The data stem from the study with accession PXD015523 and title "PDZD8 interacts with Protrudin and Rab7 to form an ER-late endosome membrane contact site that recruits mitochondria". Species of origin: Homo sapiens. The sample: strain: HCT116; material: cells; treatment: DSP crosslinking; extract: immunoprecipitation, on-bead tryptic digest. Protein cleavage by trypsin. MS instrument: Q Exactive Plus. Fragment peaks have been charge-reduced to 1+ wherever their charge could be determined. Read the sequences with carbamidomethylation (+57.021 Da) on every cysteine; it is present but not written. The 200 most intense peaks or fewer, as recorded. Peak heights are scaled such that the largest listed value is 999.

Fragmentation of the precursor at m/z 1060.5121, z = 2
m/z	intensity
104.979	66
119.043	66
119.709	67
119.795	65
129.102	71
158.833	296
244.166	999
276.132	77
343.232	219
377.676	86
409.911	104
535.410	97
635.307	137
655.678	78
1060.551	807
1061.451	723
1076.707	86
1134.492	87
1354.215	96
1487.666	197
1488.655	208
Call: KPSTSGQNFHSDVDYRGPK, uncertain
Marked peaks: 244.166 is y2 | 129.102 is y1-H2O